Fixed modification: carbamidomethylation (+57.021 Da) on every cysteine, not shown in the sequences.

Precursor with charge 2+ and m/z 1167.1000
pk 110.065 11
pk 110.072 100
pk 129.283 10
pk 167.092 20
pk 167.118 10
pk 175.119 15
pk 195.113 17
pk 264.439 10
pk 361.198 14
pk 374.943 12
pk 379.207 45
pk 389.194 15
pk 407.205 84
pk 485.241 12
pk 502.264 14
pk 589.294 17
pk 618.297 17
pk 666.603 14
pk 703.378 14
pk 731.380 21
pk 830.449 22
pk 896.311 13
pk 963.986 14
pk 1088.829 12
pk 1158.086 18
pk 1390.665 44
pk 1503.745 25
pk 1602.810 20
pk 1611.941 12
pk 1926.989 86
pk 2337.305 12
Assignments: [(175.119, "y1 +R"), (502.264, "y4 +PTE"), (589.294, "y5 +S"), (1390.665, "y13"), (1503.745, "y14 +I"), (1602.810, "y15 +V"), (1926.989, "y18 +PNI"), (963.986, "y18^2+"), (407.205, "b4"), (618.297, "b6 +PN"), (731.380, "b7 +I"), (830.449, "b8 +V"), (485.241, "y4-17"), (195.113, "b2-18"), (389.194, "b4-18"), (379.207, "a4"), (1158.086, "precursor-18^2+"), (110.072, "imm(H)")]
Shortlist: {"(+42.01)-VAGHPNIVINNAAGNFISPTER": "35%", "none of these": "65%"}
Neutral mass: 2332.185 Da

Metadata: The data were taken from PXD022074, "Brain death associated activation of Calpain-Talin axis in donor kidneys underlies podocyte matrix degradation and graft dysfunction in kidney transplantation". This one is from Homo sapiens. Digestion: trypsin. Instrument for these spectra: Q Exactive HF.